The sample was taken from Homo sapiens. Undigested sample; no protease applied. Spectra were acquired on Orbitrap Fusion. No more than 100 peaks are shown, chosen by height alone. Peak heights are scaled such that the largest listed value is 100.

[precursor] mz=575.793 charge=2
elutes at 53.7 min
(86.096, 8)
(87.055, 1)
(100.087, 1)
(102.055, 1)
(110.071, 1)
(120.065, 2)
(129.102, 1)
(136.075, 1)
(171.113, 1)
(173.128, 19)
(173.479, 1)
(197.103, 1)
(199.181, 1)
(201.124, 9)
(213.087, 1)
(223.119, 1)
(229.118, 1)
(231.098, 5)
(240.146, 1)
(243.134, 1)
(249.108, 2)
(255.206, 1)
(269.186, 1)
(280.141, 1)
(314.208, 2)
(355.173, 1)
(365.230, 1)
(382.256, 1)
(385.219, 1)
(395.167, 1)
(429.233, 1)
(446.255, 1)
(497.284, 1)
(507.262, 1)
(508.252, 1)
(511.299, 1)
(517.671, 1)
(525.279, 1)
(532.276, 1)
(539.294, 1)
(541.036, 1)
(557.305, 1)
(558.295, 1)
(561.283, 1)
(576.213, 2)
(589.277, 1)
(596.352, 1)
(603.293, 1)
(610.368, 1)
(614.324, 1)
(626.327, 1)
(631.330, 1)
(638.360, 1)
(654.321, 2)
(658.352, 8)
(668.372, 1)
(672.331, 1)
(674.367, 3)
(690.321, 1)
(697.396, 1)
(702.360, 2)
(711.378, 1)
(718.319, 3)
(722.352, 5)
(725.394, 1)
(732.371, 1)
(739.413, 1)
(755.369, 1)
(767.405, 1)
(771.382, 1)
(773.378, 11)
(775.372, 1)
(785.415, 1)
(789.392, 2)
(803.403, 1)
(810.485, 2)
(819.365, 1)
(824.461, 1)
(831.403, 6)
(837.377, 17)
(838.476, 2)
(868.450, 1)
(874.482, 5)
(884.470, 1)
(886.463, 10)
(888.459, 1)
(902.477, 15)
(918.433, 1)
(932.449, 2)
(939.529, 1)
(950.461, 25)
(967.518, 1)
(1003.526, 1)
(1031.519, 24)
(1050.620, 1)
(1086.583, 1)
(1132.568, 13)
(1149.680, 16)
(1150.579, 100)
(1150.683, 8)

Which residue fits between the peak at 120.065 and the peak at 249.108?
They sit 129.043 apart, and that matches glutamate (E) (residue mass 129.043).

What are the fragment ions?
120.065: y1, 249.108: y2, 722.352: y6, 837.377: y7, 950.461: y8, 532.276: y9^2+, 201.124: b2, 314.208: b3, 429.233: b4, 732.371: b6, 789.392: b7, 902.477: b8, 1031.519: b9, 102.055: y1-H2O, 231.098: y2-H2O, 557.305: y5-H2O, 658.352: y6-CH4SO, 773.378: y7-CH4SO, 819.365: y7-H2O, 886.463: y8-CH4SO, 932.449: y8-H2O, 668.372: b6-CH4SO, 725.394: b7-CH4SO, 771.382: b7-H2O, 838.476: b8-CH4SO, 884.470: b8-H2O, 967.518: b9-CH4SO, 507.262: b9-H2O^2+, 173.128: a2, 874.482: a8, 1003.526: a9, 1150.579: parent, 171.113: GI internal, 229.118: ID internal, 243.134: IE internal, 86.096: imm. L/I

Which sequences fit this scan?
* SLIDM[Oxidation]RGIET	high, 99%

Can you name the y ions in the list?
y1, y2, y6, y7, y8 and y9.

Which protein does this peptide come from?
Structural maintenance of chromosomes protein 6 (SMC6, Q96SB8), residues 601 to 610.

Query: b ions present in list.
b2, b3, b4, b6, b7, b8 and b9.

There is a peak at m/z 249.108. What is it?
The identity of the m/z 249.108 peak is y2: the last 2 residues (ET), charge 1+.